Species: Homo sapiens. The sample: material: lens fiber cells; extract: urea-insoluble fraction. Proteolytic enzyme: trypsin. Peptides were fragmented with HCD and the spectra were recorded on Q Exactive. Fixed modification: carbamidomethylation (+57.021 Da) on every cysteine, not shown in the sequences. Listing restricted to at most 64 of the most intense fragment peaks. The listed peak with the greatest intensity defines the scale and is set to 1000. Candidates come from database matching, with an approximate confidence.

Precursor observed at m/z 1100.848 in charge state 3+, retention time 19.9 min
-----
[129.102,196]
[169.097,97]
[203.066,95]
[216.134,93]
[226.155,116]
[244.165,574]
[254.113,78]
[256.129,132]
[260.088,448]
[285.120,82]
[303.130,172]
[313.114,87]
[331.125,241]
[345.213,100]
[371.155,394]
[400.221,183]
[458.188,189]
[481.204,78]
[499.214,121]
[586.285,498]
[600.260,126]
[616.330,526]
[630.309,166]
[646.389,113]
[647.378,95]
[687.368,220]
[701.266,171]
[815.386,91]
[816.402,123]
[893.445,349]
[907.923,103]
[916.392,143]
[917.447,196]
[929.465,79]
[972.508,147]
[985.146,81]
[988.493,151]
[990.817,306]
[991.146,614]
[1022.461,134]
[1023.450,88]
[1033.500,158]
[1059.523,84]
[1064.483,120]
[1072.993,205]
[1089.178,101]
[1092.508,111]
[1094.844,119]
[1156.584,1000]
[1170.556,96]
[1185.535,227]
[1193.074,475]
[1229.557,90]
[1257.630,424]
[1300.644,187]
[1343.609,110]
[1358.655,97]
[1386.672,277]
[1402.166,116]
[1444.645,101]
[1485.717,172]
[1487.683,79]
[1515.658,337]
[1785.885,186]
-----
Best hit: SDGAPASDSKPGSSEAAPSSKETPAATEAPSSTPK (0.99)
Molecular formula: C135H218N38O58 | Calculated monoisotopic mass: 3299.5277 Da | Bonds covered: 17 of 34 | Stretches of unproven order: S1-D2, P5-A6, S7-D8, S9-K10, P11-A17, P18-K21, A26-T27, P30-S32, P34-K35
Identified fragments:
m/z 129.102: y1-18
m/z 169.097: internal AP
m/z 203.066: b2
m/z 216.134: internal SK
m/z 226.155: y2-18
m/z 244.165: y2
m/z 256.129: internal PAS
m/z 260.088: b3
m/z 303.130: a4
m/z 313.114: b4-18
m/z 331.125: b4
m/z 345.213: y3
m/z 371.155: internal PASD
m/z 400.221: internal PSSK
m/z 458.188: internal PASDS
m/z 481.204: b6-18
m/z 499.214: b6
m/z 586.285: internal PASDSK
m/z 616.330: y6
m/z 630.309: internal PSSKET
m/z 687.368: y7
m/z 701.266: b8
m/z 816.402: y8
m/z 893.445: y18(2+)
m/z 916.392: b10
m/z 988.493: y10
m/z 1022.461: b22(2+)
m/z 1033.500: y33(3+)
m/z 1059.523: y11
m/z 1094.844: precursor-18(3+)
m/z 1156.584: y12
m/z 1193.074: y25(2+)
m/z 1257.630: y13
m/z 1300.644: y27(2+)
m/z 1386.672: y14
m/z 1485.717: y31(2+)
m/z 1515.658: b17
m/z 1785.885: y18